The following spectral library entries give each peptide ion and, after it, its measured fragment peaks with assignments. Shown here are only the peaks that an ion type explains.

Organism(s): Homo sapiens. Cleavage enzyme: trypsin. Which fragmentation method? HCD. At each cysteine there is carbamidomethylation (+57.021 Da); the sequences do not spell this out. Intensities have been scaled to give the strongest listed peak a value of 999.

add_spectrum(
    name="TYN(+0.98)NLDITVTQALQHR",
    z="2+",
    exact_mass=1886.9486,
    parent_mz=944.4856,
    moz=np.array([136.076, 175.119, 202.083, 230.078, 237.124, 265.119, 312.180, 343.161, 393.141, 440.237, 458.190, 476.178, 477.164, 494.189, 553.322, 583.833, 589.264, 607.278, 624.358, 641.351, 697.895, 704.292, 722.301, 752.419, 754.917, 803.922, 812.428, 817.374, 818.354, 836.439, 853.467, 952.535, 1053.584, 1166.669, 1264.661, 1281.695, 1394.781, 1623.850]),
    intensity=np.array([62, 186, 125, 203, 417, 109, 248, 72, 78, 228, 273, 51, 58, 77, 165, 29, 88, 77, 252, 30, 60, 71, 124, 215, 203, 75, 310, 57, 92, 30, 749, 409, 999, 406, 27, 496, 207, 109]),
    ion=["Imm-Y", "y1", "internal N(+0.98)N-CO", "internal N(+0.98)N", "a2", "b2", "y2", "internal N(+0.98)NL", "internal YN(+0.98)N", "y3", "internal N(+0.98)NLD", "b4-H2O", "b4-NH3", "b4", "y4", "y10 2+", "b5-H2O", "b5", "y5", "y11 2+", "y12 2+", "b6-H2O", "b6", "y6", "y13 2+", "y14-NH3 2+", "y14 2+", "b7-H2O", "b7-NH3", "y7-NH3", "y7", "y8", "y9", "y10", "y11-NH3", "y11", "y12", "y14"]
)
Chance of being right: 85%
Other possibilities: TYNN(+0.98)LDITVTQALQHR, probability 10%

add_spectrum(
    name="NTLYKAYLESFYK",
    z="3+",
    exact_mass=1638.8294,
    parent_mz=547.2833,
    moz=np.array([120.081, 129.102, 130.086, 136.076, 147.113, 187.144, 188.103, 197.128, 198.087, 207.113, 215.139, 216.098, 235.108, 249.159, 277.155, 292.164, 310.176, 311.174, 363.205, 457.242, 526.270, 541.278, 544.276, 574.802, 655.308, 656.331, 673.316, 691.373, 712.874, 763.401, 786.402, 837.419, 949.464, 1002.496, 1020.504, 1148.600]),
    intensity=np.array([300, 999, 189, 820, 284, 124, 330, 178, 73, 111, 102, 259, 86, 212, 77, 269, 373, 127, 201, 150, 167, 94, 539, 305, 159, 258, 572, 70, 133, 72, 365, 83, 413, 75, 717, 191]),
    ion=["Imm-F", "y1-H2O", "y1-NH3", "Imm-Y", "y1", "internal TL-CO", "a2", "internal TL-H2O", "b2-H2O", "internal AY-CO", "internal TL", "b2", "internal AY", "internal LY-CO", "internal LY", "y2-H2O", "y2", "b3-H2O", "internal YKA", "y3", "y4-H2O", "precursor-H2O 3+", "y4", "y9 2+", "y5-H2O", "y10 2+", "y5", "b6", "y11 2+", "y12 2+", "y6", "b7-NH3", "y7", "y8-H2O", "y8", "y9"]
)
Chance of being right: 99%

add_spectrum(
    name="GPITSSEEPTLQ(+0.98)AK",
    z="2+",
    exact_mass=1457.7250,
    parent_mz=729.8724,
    moz=np.array([127.087, 129.102, 147.113, 155.082, 218.150, 240.171, 268.166, 329.183, 341.219, 347.192, 351.203, 369.214, 438.236, 456.247, 658.379, 720.860, 787.422, 801.371, 916.463, 985.477, 1003.492, 1090.526, 1191.577, 1304.667]),
    intensity=np.array([215, 33, 46, 516, 158, 246, 310, 44, 206, 56, 76, 350, 89, 69, 381, 214, 214, 67, 316, 41, 544, 832, 999, 159]),
    ion=["a2", "y1-H2O", "y1", "b2", "y2", "a3", "b3", "y3-H2O", "a4", "y3", "b4-H2O", "b4", "b5-H2O", "b5", "y6", "precursor-H2O 2+", "y7", "b8", "y8", "y9-H2O", "y9", "y10", "y11", "y12"]
)
Chance of being right: 99%

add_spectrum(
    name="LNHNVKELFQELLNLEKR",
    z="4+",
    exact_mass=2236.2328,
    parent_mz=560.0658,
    moz=np.array([120.081, 152.111, 175.119, 228.135, 303.214, 330.196, 365.194, 386.738, 418.227, 432.257, 443.280, 474.767, 503.286, 503.535, 503.786, 507.801, 531.795, 532.046, 545.339, 548.305, 548.809, 555.561, 555.812, 556.062, 563.319, 571.833, 578.307, 612.336, 625.025, 642.361, 645.369, 659.387, 668.343, 668.846, 670.712, 671.045, 676.854, 677.355, 701.906, 702.406, 708.725, 709.060, 724.385, 724.886, 733.393, 733.894, 766.436, 772.468, 846.957]),
    intensity=np.array([109, 65, 63, 127, 137, 83, 65, 78, 85, 144, 66, 75, 150, 222, 223, 64, 111, 181, 136, 79, 83, 165, 719, 999, 85, 86, 145, 117, 72, 96, 226, 344, 74, 75, 329, 659, 299, 340, 77, 125, 138, 249, 59, 74, 171, 259, 116, 210, 69]),
    ion=["Imm-F", "y2 2+", "y1", "b2", "y2", "y5 2+", "b3", "y6 2+", "b7 2+", "y3", "y7 2+", "b8 2+", "y16 4+", "y16 4+ 13C", "y16 4+ 13C2", "y8 2+", "y17 4+", "y17 4+ 13C", "y4", "b9 2+", "b9 2+ 13C", "precursor-H2O 4+", "precursor-NH3 4+", "precursor-NH3 4+ 13C", "y9-NH3 2+", "y9 2+", "b5", "b10 2+", "y15 3+", "y5-NH3", "y10 2+", "y5", "b11-NH3 2+", "b11-NH3 2+ 13C", "y16 3+", "y16 3+ 13C", "b11 2+", "b11 2+ 13C", "y11 2+", "y11 2+ 13C", "y17 3+", "y17 3+ 13C", "b12-H2O 2+", "b12-NH3 2+", "b12 2+", "b12 2+ 13C", "y12 2+", "y6", "b14 2+"]
)
Chance of being right: 99%

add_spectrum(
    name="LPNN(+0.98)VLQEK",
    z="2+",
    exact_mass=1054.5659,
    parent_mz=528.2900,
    moz=np.array([102.055, 129.102, 130.086, 147.113, 183.149, 184.108, 211.144, 212.103, 258.144, 276.155, 327.129, 386.204, 387.187, 404.212, 426.198, 463.233, 470.261, 471.747, 517.297, 539.285, 616.367, 731.394, 828.416, 845.435, 942.489]),
    intensity=np.array([112, 466, 172, 339, 260, 103, 92, 326, 180, 323, 162, 101, 96, 168, 98, 171, 57, 999, 363, 53, 390, 591, 291, 836, 305]),
    ion=["Imm-E", "y1-H2O", "y1-NH3", "y1", "a2", "internal PN-CO", "b2", "internal PN", "y2-H2O", "y2", "internal PNN(+0.98)", "y3-H2O", "y3-NH3", "y3", "internal PNN(+0.98)V", "y8-NH3 2+", "internal VLQE", "y8 2+", "y4", "b5", "y5", "y6", "y7-NH3", "y7", "y8"]
)
Chance of being right: 95%

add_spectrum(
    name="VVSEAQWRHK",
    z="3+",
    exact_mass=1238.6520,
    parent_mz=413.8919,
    moz=np.array([101.071, 102.055, 110.071, 129.102, 130.086, 147.113, 171.149, 189.087, 199.072, 199.144, 200.102, 217.082, 284.172, 288.121, 440.277, 521.263, 570.810, 626.351, 754.426, 825.447, 954.504]),
    intensity=np.array([137, 116, 252, 266, 202, 361, 999, 353, 54, 238, 67, 459, 82, 106, 171, 451, 174, 293, 195, 368, 84]),
    ion=["Imm-Q", "Imm-E", "Imm-H", "y1-H2O", "y1-NH3", "y1", "a2", "internal SE-CO", "internal SE-H2O", "b2", "internal AQ", "internal SE", "y2", "internal SEA", "y3", "y8 2+", "y9 2+", "y4", "y5", "y6", "y7"]
)
Chance of being right: 99%